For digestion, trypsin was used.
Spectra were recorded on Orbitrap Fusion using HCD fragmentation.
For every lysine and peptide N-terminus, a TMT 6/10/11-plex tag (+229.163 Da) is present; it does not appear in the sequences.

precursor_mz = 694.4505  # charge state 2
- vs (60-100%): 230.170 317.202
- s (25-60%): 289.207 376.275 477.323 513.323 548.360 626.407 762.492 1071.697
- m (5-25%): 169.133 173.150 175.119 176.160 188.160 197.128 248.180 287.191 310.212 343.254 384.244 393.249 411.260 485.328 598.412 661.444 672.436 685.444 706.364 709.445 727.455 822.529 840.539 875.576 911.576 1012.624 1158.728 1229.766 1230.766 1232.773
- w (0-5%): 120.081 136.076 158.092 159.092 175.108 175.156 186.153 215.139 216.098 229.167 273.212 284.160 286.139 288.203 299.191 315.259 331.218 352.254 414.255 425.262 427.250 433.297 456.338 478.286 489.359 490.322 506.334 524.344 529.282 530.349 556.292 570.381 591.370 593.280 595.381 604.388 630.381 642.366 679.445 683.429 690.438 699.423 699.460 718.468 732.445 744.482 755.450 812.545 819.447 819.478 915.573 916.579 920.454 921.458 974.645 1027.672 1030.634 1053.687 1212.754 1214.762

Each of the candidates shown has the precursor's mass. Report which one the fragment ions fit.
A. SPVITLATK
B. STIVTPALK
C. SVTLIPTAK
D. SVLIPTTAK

A - SPVITLATK. Tally of matched b and y ions: 16 for A, 5 for B, 6 for C and 6 for D.

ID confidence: near certain
Assigned peaks:
m/z 376.275: y1
m/z 477.323: y2
m/z 548.360: y3
m/z 661.444: y4
m/z 762.492: y5
m/z 875.576: y6
m/z 974.645: y7
m/z 1071.697: y8
m/z 317.202: b1
m/z 414.255: b2
m/z 513.323: b3
m/z 626.407: b4
m/z 727.455: b5
m/z 840.539: b6
m/z 911.576: b7
m/z 1012.624: b8
m/z 530.349: y3-H2O
m/z 744.482: y5-H2O
m/z 1053.687: y8-H2O
m/z 709.445: b5-H2O
m/z 822.529: b6-H2O
m/z 289.207: a1
m/z 485.328: a3
m/z 598.412: a4
m/z 699.460: a5
m/z 812.545: a6
m/z 685.444: precursor-H2O^2
m/z 169.133: internal PV-CO
m/z 197.128: internal PV
m/z 215.139: internal IT
m/z 310.212: internal PVI
m/z 411.260: internal PVIT
m/z 524.344: internal PVITL
m/z 595.381: internal PVITLA
m/z 230.170: cleaved tag
Likely interfering peptide: M[Oxidation]TDIITNEVSGADLK, 3+, precursor 694.38. Ions: y2 489.359, b3 593.280, y3 604.388, b4 706.364, y5 732.445, b5 819.447, y6 819.478